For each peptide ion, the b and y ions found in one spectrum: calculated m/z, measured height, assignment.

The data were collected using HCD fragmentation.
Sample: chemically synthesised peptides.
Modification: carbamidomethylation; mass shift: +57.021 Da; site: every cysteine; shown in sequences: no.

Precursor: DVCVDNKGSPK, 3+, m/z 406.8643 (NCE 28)
147.113 -> 20 "y1"
215.103 -> 9 "b2"
244.166 -> 22 "y2"
315.682 -> 14 "y6 2+"
373.196 -> 9 "y7 2+"
375.133 -> 15 "b3"
388.219 -> 15 "y4"
422.730 -> 22 "y8 2+"
502.745 -> 100 "y9 2+"
552.279 -> 15 "y10 2+"
630.357 -> 10 "y6"
745.384 -> 36 "y7"
844.452 -> 8 "y8"

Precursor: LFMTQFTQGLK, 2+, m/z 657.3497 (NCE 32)
147.113 -> 16 "y1"
260.197 -> 6 "y2"
261.160 -> 100 "b2"
317.218 -> 19 "y3"
392.200 -> 5 "b3"
445.277 -> 14 "y4"
461.753 -> 4 "y8 2+"
493.248 -> 4 "b4"
527.273 -> 3 "y9 2+"
546.325 -> 31 "y5"
621.307 -> 2 "b5"
693.393 -> 50 "y6"
821.452 -> 36 "y7"
922.499 -> 87 "y8"
1053.540 -> 89 "y9"
1200.608 -> 13 "y10"

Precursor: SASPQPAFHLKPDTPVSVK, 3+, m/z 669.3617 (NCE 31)
147.113 -> 7 "y1"
159.076 -> 24 "b2"
246.108 -> 8 "b3"
246.181 -> 3 "y2"
333.213 -> 6 "y3"
343.161 -> 1 "b4"
421.735 -> 4 "y8 2+"
471.220 -> 1 "b5"
485.782 -> 2 "y9 2+"
529.334 -> 6 "y5"
610.854 -> 5 "y11 2+"
630.382 -> 9 "y6"
684.388 -> 4 "y12 2+"
719.906 -> 3 "y13 2+"
745.409 -> 1 "y7"
768.433 -> 100 "y14 2+"
832.462 -> 3 "y15 2+"
837.436 -> 1 "b16 2+"
842.462 -> 27 "y8"
880.988 -> 24 "y16 2+"
924.504 -> 10 "y17 2+"
970.557 -> 8 "y9"
1083.641 -> 4 "y10"
1220.700 -> 2 "y11"
1367.768 -> 1 "y12"
1535.858 -> 2 "y14"

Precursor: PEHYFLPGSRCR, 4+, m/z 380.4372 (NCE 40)
175.119 -> 9 "y1"
182.584 -> 2 "b3 2+"
227.103 -> 2 "b2"
244.791 -> 3 "y6 3+"
246.129 -> 1 "y3 2+"
264.116 -> 1 "b4 2+"
289.645 -> 3 "y4 2+"
318.156 -> 16 "y5 2+"
335.150 -> 6 "y2"
364.162 -> 40 "b3"
366.682 -> 100 "y6 2+"
423.224 -> 11 "y7 2+"
491.251 -> 1 "y3"
496.758 -> 5 "y8 2+"
527.225 -> 9 "b4"
578.283 -> 5 "y4"
578.290 -> 5 "y9 2+"
635.304 -> 3 "y5"
674.293 -> 2 "b5"
732.357 -> 3 "y6"

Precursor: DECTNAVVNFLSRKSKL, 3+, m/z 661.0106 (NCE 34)
132.102 -> 46 "y1"
245.077 -> 100 "b2"
260.197 -> 84 "y2"
347.229 -> 15 "y3"
405.107 -> 22 "b3"
475.324 -> 11 "y4"
489.808 -> 13 "y8 2+"
546.830 -> 35 "y9 2+"
596.364 -> 86 "y10 2+"
645.898 -> 61 "y11 2+"
681.417 -> 46 "y12 2+"
691.235 -> 9 "b6"
718.457 -> 50 "y6"
738.438 -> 68 "y13 2+"
788.962 -> 74 "y14 2+"
831.541 -> 50 "y7"
868.977 -> 48 "y15 2+"
978.609 -> 31 "y8"
1092.652 -> 88 "y9"
1191.721 -> 67 "y10"
1290.789 -> 18 "y11"

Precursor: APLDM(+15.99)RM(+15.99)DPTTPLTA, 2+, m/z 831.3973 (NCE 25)
169.097 -> 5 "b2"
191.103 -> 16 "y2"
282.181 -> 4 "b3"
304.187 -> 2 "y3"
397.208 -> 7 "b4"
401.239 -> 100 "y4"
481.707 -> 3 "b8 2+"
502.287 -> 13 "y5"
530.234 -> 1 "b9 2+"
544.244 -> 1 "b5"
580.757 -> 4 "b10 2+"
631.281 -> 21 "b11 2+"
679.808 -> 7 "b12 2+"
700.388 -> 17 "y7"
736.350 -> 43 "b13 2+"
747.352 -> 1 "y13 2+"
786.873 -> 29 "b14 2+"
795.879 -> 8 "y14 2+"
815.415 -> 1 "y8"
847.380 -> 2 "b7"
962.407 -> 23 "b8"
1059.460 -> 1 "b9"
1118.551 -> 1 "y10"
1160.507 -> 9 "b10"
1261.555 -> 53 "b11"
1265.586 -> 3 "y11"
1380.613 -> 3 "y12"
1471.692 -> 3 "b13"
1493.697 -> 2 "y13"